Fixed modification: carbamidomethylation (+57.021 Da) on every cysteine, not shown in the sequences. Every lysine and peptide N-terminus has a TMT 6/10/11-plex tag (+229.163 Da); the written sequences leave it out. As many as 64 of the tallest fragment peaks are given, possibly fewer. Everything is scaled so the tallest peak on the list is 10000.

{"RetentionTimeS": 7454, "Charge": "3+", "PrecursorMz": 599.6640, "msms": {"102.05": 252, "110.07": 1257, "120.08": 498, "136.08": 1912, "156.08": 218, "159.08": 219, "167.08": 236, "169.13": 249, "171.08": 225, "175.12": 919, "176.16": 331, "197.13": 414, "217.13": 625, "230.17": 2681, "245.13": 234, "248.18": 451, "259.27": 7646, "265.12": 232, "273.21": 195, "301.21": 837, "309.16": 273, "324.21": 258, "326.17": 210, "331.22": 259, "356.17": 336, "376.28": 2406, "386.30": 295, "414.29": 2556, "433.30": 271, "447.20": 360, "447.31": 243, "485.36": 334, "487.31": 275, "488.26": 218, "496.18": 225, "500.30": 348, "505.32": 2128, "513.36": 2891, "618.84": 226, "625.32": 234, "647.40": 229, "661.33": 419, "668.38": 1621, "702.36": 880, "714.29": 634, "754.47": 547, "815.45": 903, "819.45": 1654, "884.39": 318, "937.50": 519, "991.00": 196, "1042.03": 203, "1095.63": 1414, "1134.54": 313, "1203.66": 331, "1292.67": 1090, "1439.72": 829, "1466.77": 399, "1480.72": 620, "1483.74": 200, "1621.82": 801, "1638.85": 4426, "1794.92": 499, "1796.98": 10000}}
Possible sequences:
1. TQQDIVAGLDEK with a sodium ion in place of a proton (+21.982 Da); the site is not settled: tentative
Neutral mass: 1795.970 Da
Peak assignments: 1796.98 = precursor+, 230.17 = tag ion, 376.28 = y1+, 505.32 = y2+, 1095.63 = y8+, 1292.67 = b10+, 815.45 = b5+, 702.36 = b4+, 1466.77 = y11+, 487.31 = y2-H2O+, 331.22 = b1+, 102.05 = imm(E)

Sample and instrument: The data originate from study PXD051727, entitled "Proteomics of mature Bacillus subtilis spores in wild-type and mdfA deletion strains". Taxon: Bacillus subtilis PY79. The digesting enzyme was trypsin. The instrument was Orbitrap Fusion.